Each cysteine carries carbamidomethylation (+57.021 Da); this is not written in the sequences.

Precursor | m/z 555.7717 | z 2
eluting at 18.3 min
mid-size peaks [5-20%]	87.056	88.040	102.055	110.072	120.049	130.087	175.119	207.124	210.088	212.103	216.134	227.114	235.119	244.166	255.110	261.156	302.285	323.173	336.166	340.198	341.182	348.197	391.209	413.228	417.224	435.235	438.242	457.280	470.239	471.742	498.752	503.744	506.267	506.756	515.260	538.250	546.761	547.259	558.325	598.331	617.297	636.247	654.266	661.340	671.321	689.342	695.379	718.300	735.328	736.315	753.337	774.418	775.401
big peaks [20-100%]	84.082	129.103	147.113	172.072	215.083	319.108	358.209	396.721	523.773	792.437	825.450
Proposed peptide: NGM[Oxidation]PHTVPNK (0.99)
Modifications: oxidation on M3
Molecular formula: C46H75N15O15S
Theoretical neutral mass: 1109.5288 Da
Precursor error: +0.1 ppm
Explained intensity: 73%
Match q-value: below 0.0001
Precursor neutral mass: 1109.529 Da
Residues whose order the peaks leave open: none
Assignments: 129.103 y1-H2O, 358.209 y3, 792.437 y7, 147.113 y1, 319.108 b3, 523.773 p-CH4SO²⁺, 172.072 b2, 84.082 imm(K-NH3), 396.721 y7²⁺, 753.337 b7, 212.103 internal PN, 435.235 internal PHTV, 255.110 b3-CH4SO, 130.087 y1-NH3, 235.119 internal PH, 341.182 y3-NH3, 547.259 p-NH3²⁺, 261.156 y2, 558.325 y5, 735.328 b7-H2O, 498.752 y9²⁺, 689.342 b7-CH4SO, 457.280 y4, 736.315 b7-NH3, 87.056 a1, 546.761 p-H2O²⁺, 654.266 b6, 340.198 y3-H2O, 695.379 y6, 110.072 imm(H), 348.197 y6²⁺, 438.242 y8-CH4SO²⁺, 207.124 internal PH-CO, 470.239 y8²⁺, 774.418 y7-H2O, 336.166 internal PHT

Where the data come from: Sample from Ectocarpus siliculosus. Recorded for this sample: strain: Ec32; material: histones from isolated nuclei; extract: acid-extracted histones, SDS-PAGE gel band, protease digest. Protein digestion was performed with trypsin. Note that the data were acquired on Q Exactive HF-X with HCD fragmentation.